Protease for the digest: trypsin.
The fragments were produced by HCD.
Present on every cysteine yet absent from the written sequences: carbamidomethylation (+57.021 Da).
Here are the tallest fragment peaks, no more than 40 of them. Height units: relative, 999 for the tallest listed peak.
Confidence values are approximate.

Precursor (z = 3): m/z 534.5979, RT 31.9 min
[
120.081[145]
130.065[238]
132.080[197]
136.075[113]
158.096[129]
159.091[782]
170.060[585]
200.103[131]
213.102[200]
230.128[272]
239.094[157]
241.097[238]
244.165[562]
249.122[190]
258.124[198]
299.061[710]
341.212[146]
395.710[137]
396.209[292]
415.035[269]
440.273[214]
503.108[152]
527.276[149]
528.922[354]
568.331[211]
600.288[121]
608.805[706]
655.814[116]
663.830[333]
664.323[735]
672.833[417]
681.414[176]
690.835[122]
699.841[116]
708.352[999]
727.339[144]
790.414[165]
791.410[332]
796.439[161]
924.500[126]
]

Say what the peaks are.
mz,ion
708.35,y11^2
159.09,immonium W
664.32,y10-17^2
608.81,y9^2
672.83,y10^2
528.92,p-17^3
663.83,y10-18^2
230.13,a2
440.27,y3
568.33,y4
258.12,b2
681.41,y5
796.44,y6
527.28,y8^2
341.21,y5^2
200.10,internal-AQ
924.50,y7
600.29,y9-17^2
699.84,y11-17^2
136.08,immonium Y

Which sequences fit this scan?
WAQYEQDLQHRK (confidence 99%)

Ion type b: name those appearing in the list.
b2.

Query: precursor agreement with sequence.
Calc. m/z 534.5988, error -1.7 ppm.

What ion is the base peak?
Identity of m/z 708.352: y11^2 - the last 11 residues (AQYEQDLQHRK), charge 2+.